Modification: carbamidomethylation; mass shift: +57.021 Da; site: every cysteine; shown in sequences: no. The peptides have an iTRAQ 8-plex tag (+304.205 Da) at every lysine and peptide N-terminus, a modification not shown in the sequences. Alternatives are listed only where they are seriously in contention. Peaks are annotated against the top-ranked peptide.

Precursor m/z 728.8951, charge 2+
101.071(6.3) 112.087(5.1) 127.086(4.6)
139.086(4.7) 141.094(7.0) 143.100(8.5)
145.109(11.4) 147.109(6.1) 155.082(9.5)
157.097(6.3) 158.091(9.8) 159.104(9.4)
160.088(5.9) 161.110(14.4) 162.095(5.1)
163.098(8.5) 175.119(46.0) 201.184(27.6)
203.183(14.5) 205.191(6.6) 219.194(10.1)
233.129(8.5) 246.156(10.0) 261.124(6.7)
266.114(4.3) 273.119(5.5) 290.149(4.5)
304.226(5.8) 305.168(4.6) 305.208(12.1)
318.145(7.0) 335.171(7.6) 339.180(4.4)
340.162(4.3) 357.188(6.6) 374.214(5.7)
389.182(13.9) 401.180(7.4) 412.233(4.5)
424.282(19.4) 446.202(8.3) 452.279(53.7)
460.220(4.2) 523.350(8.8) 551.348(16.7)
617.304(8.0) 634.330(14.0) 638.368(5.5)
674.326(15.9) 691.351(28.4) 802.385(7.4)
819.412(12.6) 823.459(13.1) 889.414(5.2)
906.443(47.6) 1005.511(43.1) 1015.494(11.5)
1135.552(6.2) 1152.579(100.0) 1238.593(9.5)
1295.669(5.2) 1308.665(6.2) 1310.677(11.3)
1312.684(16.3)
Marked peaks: y1 (175.119) | y2 (246.156) | y3 (374.214) | y5 (634.330) | y6 (691.351) | y7 (819.412) | y8 (906.443) | y9 (1005.511) | b1 (452.279) | b2 (551.348) | b5 (823.459) | y1-NH3 (158.091) | y3-NH3 (357.188) | y5-NH3 (617.304) | y6-NH3 (674.326) | y7-NH3 (802.385) | y8-NH3 (889.414) | a1 (424.282) | a2 (523.350) | internal-GP-CO (127.086) | internal-GP (155.082) | internal-PY-CO (233.129) | internal-PY (261.124) | internal-SQG (273.119) | internal-GPY (318.145) | internal-PYQ (389.182) | internal-QGPY (446.202) | internal-PYQA (460.220) | imm Q (101.071) | imm R-NH3 (112.087)
Ranked matches:
* FVSQGPYQAR 99%
Modifications: only the fixed ones | Calculated mass: 1455.7777 Da | Error: -1.4 ppm | Explained intensity: 54% | Bonds covered: 8 of 9 | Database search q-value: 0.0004 | Neutral mass: 1455.776 Da | Stretches of unproven order: P6-Y7

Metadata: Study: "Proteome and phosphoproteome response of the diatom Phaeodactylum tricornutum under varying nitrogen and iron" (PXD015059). Sample origin: Phaeodactylum tricornutum. Conditions of this sample: material: cells. Proteolytic enzyme: trypsin. MS instrument: LTQ Orbitrap Velos.